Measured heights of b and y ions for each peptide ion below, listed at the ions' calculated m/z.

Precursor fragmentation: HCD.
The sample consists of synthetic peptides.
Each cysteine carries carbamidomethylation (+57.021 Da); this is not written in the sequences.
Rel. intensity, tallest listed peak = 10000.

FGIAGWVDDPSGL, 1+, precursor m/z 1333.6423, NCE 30
#1 189.1234|600 "y2"
#2 318.1812|2000 "b3"
#3 373.2082|10000 "y4"
#4 389.2183|1600 "b4"
#5 446.2398|1400 "b5"
#6 488.2351|2200 "y5"
#7 632.3191|3899 "b6"
#8 702.3304|1600 "y7"
#9 731.3875|2500 "b7"
#10 846.4145|1300 "b8"
#11 945.4312|900 "y9"
#12 961.4414|2600 "b9"

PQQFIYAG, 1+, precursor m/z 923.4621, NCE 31
#1 226.1186|6602 "b2"
#2 354.1772|10000 "b3"
#3 501.2456|8398 "b4"
#4 614.3297|2500 "b5"
#5 777.3930|900 "b6"
#6 848.4301|400 "b7"

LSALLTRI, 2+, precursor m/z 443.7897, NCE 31
#1 132.1019|300 "y1"
#2 201.1234|2000 "b2"
#3 272.1605|1400 "b3"
#4 288.2030|300 "y2"
#5 308.2130|200 "y5 2+"
#6 385.2445|300 "b4"
#7 389.2507|3501 "y3"
#8 502.3347|7798 "y4"
#9 615.4188|4800 "y5"
#10 686.4559|8901 "y6"
#11 755.4774|900 "b7"
#12 773.4880|10000 "y7"

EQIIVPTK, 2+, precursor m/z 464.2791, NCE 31
#1 147.1128|800 "y1"
#2 248.1605|800 "y2"
#3 258.1085|1400 "b2"
#4 335.7285|300 "y6 2+"
#5 345.2133|10000 "y3"
#6 371.1925|300 "b3"
#7 444.2816|4299 "y4"
#8 557.3657|2500 "y5"
#9 670.4498|2700 "y6"

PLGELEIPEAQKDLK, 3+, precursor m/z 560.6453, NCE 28
#1 147.1128|900 "y1"
#2 211.1441|2100 "b2"
#3 260.1969|5601 "y2"
#4 268.1656|500 "b3"
#5 351.7109|300 "y6 2+"
#6 375.2238|300 "y3"
#7 397.2082|1700 "b4"
#8 464.7585|10000 "y8 2+"
#9 503.3188|300 "y4"
#10 510.2922|1500 "b5"
#11 521.3006|1400 "y9 2+"
#12 585.8219|400 "y10 2+"
#13 631.3774|500 "y5"
#14 639.3348|7500 "b6"
#15 642.3639|1000 "y11 2+"
#16 702.4145|1400 "y6"
#17 706.8852|300 "y12 2+"
#18 710.8696|4500 "b13 2+"
#19 735.3959|6201 "y13 2+"
#20 752.4189|2900 "b7"
#21 767.4116|200 "b14 2+"
#22 791.9380|2300 "y14 2+"
#23 831.4570|1200 "y7"
#24 928.5098|8901 "y8"
#25 978.5142|200 "b9"
#26 1041.5939|500 "y9"
#27 1170.6365|200 "y10"

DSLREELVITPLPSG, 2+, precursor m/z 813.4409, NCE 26
#1 163.0713|100 "y2"
#2 260.1241|10000 "y3"
#3 373.2082|300 "y4"
#4 470.2609|2500 "y5"
#5 471.7482|200 "b8 2+"
#6 528.2902|200 "b9 2+"
#7 571.3086|2100 "y6"
#8 578.8140|600 "b10 2+"
#9 627.3405|400 "b11 2+"
#10 683.8824|100 "b12 2+"
#11 684.3926|300 "y7"
#12 730.3366|100 "b6"
#13 732.4089|200 "b13 2+"
#14 843.4207|400 "b7"
#15 942.4891|1200 "b8"
#16 1055.5731|2400 "b9"
#17 1156.6208|3201 "b10"
#18 1366.7577|3201 "b12"

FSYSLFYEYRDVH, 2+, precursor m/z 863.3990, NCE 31
#1 156.0768|10000 "y1"
#2 235.1077|1000 "b2"
#3 255.1452|900 "y2"
#4 526.2732|900 "y4"
#5 664.8171|700 "y10 2+"
#6 689.3365|1700 "y5"
#7 746.3488|800 "y11 2+"
#8 818.3792|1700 "y6"
#9 981.4424|3501 "y7"
#10 1128.5109|4800 "y8"
#11 1241.5950|1801 "y9"
#12 1328.6270|1600 "y10"
#13 1471.6528|1400 "b11"
#14 1491.6903|700 "y11"
#15 1570.7213|800 "b12"

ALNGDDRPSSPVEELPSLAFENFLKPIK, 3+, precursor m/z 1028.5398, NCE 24
#1 357.2496|3635 "y3"
#2 485.3446|1818 "y4"
#3 669.8179|1818 "b13 2+"
#4 734.3392|10000 "b14 2+"
#5 752.4321|9092 "y13 2+"
#6 790.8812|3635 "b15 2+"
#7 808.9742|909 "y14 2+"
#8 1013.4647|909 "b10"
#9 1135.6510|1818 "y9"
#10 1206.6881|1818 "y10"
#11 1467.6710|1818 "b14"
#12 1503.8569|6362 "y13"
#13 1580.7551|2727 "b15"

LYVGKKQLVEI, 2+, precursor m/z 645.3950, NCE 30
#1 132.1019|1200 "y1"
#2 261.1445|1500 "y2"
#3 277.1547|10000 "b2"
#4 376.2231|2300 "b3"
#5 457.7871|500 "y8 2+"
#6 465.7922|600 "b8 2+"
#7 507.3213|4399 "y9 2+"
#8 515.3264|1500 "b9 2+"
#9 579.8477|2600 "b10 2+"
#10 588.8530|5801 "y10 2+"
#11 729.4505|1000 "y6"
#12 914.5670|4099 "y8"
#13 930.5771|700 "b8"
#14 1013.6354|3301 "y9"
#15 1029.6455|3101 "b9"
#16 1176.6987|500 "y10"

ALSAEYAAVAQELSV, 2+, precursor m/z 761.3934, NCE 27
#1 118.0863|1000 "y1"
#2 185.1284|2100 "b2"
#3 205.1183|10000 "y2"
#4 272.1605|1000 "b3"
#5 318.2024|1300 "y3"
#6 343.1976|900 "b4"
#7 447.2449|1100 "y4"
#8 472.2402|1600 "b5"
#9 635.3035|1700 "b6"
#10 646.3406|2500 "y6"
#11 706.3406|2500 "b7"
#12 777.3777|3799 "b8"
#13 816.4462|600 "y8"
#14 876.4462|5098 "b9"
#15 887.4833|400 "y9"
#16 947.4833|2100 "b10"
#17 1050.5466|400 "y10"
#18 1075.5419|1000 "b11"
#19 1204.5845|3999 "b12"
#20 1317.6685|400 "b13"

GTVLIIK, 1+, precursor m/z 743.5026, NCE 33
#1 147.1128|900 "y1"
#2 159.0764|200 "b2"
#3 258.1448|3701 "b3"
#4 260.1969|2300 "y2"
#5 371.2289|10000 "b4"
#6 373.2809|2100 "y3"
#7 484.3130|3999 "b5"
#8 486.3650|1400 "y4"
#9 585.4334|200 "y5"
#10 597.3970|300 "b6"

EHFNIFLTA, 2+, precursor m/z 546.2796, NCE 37
#1 191.1026|10000 "y2"
#2 267.1088|4800 "b2"
#3 414.1772|3799 "b3"
#4 528.2201|6401 "b4"
#5 641.3042|9902 "b5"
#6 788.3726|4800 "b6"
#7 901.4567|800 "b7"

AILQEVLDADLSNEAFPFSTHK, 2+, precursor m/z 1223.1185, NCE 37
#1 147.1128|500 "y1"
#2 185.1284|3401 "b2"
#3 284.1717|1600 "y2"
#4 298.2125|1500 "b3"
#5 385.2194|1000 "y3"
#6 426.2711|1000 "b4"
#7 472.2514|1899 "y4"
#8 555.3137|1700 "b5"
#9 619.3198|700 "y5"
#10 654.3821|900 "b6"
#11 716.3726|10000 "y6"
#12 863.4410|1700 "y7"
#13 934.4781|800 "y8"
#14 1063.5208|500 "y9"
#15 1177.5636|900 "y10"
#16 1264.5957|800 "y11"
#17 1377.6797|1000 "y12"
#18 1563.7438|500 "y14"
#19 1678.7708|500 "y15"
#20 1791.8549|400 "y16"